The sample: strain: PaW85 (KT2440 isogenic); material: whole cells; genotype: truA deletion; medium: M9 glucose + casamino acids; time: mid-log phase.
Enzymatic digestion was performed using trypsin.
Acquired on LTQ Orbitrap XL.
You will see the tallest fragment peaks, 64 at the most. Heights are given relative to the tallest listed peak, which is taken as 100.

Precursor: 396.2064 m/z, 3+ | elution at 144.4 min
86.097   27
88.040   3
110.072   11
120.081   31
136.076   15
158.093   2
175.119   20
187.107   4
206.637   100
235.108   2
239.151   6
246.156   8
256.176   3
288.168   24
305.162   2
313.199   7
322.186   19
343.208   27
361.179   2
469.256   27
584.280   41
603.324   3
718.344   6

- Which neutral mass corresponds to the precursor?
  Neutral mass: 1185.597 Da; formula: (m/z − 1.00728) × 3.

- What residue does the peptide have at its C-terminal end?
  Arginine (R)

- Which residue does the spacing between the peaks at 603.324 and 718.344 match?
  The spacing comes out at 115.020. That corresponds to aspartate (D), residue mass 115.027.

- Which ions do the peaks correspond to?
  88.04 imm(D); 120.08 b2-NH3++; 136.08 imm(Y); 158.09 y1-NH3; 175.12 y1; 239.15 b2-NH3; 256.18 b2; 305.16 y2-NH3; 322.19 y2; 343.21 b3; 469.26 y3; 584.28 y4; 603.32 b5; 718.34 b6

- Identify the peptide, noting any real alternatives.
  VRSPYDFFR
Chance of being right: 99%

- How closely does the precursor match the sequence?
  The m/z should be 396.2050 in theory, so the error is +3.6 ppm.

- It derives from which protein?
  Glutamate synthase [NADPH] large chain (gltB, Q88CV4), residues 499 to 507.

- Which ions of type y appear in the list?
  y1, y2, y3 and y4.